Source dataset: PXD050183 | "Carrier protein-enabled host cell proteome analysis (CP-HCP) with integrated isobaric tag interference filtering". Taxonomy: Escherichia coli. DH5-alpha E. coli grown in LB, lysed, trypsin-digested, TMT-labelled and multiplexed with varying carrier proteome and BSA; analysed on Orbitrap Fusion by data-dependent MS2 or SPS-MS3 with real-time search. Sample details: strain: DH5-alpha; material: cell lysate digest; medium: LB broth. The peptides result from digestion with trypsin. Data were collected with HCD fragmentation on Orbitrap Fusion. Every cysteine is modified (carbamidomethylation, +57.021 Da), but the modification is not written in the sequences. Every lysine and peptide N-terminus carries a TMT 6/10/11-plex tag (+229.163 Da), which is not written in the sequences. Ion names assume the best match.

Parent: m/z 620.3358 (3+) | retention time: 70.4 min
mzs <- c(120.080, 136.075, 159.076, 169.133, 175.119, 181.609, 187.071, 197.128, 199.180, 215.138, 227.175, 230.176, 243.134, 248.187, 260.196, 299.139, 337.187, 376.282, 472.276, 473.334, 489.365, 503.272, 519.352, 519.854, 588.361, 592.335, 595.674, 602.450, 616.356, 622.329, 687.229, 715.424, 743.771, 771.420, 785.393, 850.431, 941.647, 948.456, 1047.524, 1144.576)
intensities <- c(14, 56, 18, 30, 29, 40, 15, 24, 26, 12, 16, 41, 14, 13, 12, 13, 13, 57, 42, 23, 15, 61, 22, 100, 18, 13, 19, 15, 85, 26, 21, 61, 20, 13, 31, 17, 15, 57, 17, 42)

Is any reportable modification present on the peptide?
The answer is no.

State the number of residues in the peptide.
14 amino acid residues.

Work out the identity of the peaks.
y1 175.119
y5 622.329
y6 785.393
y7 948.456
y8 1047.524
y9 1144.576
b4 616.356
b5 715.424
Imm-Y 136.075

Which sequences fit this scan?
DSAIVPVYYYVNAR
Confidence: 0.99
Lower-ranked matches: none in contention

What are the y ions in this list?
y1, y5, y6, y7, y8 and y9.

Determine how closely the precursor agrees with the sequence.
The error is +1.5 ppm relative to the theoretical m/z of 620.3349.